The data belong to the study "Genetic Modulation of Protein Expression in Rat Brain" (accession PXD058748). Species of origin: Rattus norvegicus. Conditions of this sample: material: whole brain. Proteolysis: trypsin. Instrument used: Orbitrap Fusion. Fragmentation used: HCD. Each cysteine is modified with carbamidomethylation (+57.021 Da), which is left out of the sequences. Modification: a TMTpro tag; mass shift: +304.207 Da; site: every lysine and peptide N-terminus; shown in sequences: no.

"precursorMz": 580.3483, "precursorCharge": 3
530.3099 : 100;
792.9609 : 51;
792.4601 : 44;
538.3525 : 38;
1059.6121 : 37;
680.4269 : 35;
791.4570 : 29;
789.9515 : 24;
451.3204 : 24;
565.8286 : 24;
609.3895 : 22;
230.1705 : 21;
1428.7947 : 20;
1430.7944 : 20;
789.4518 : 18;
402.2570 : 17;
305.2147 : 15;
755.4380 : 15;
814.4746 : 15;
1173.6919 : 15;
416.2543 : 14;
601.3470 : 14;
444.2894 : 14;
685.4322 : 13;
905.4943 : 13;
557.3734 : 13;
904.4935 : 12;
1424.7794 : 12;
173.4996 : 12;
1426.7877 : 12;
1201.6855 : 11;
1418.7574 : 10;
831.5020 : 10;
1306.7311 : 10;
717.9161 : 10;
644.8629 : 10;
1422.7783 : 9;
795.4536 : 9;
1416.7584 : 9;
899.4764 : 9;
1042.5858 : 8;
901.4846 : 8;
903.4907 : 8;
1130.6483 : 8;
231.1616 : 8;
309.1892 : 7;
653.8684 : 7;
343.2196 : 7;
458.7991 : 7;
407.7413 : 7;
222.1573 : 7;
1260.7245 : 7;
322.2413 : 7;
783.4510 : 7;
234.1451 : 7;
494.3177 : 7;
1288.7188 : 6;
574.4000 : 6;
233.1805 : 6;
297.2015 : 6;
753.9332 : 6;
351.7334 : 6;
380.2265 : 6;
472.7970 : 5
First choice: RLQELDAASK, firm, 99%
Elemental formula: C63[13C]14H133N17[15N]4O23 | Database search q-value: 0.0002 | Protein match: Clathrin light chain B (Cltb, P08082) | Residues: 113-122 | Protein's organism: Rattus norvegicus | Observed mass: 1738.023 Da
Ion assignments: 231.1616 b1^2, 305.2147 tag ion, 343.2196 b3-NH3^2, 351.7334 b3^2, 407.7413 b4-NH3^2, 416.2543 b4^2, 451.3204 y1, 472.7970 b5^2, 530.3099 b6^2, 538.3525 y2, 557.3734 b2-NH3, 565.8286 b7^2, 574.4000 b2, 601.3470 b8^2, 609.3895 y3, 644.8629 b9^2, 680.4269 y4, 685.4322 b3-NH3, 795.4536 y5, 814.4746 b4-NH3, 831.5020 b4, 1042.5858 b6-NH3, 1059.6121 b6, 1130.6483 b7, 1173.6919 a8, 1201.6855 b8, 1260.7245 a9, 1288.7188 b9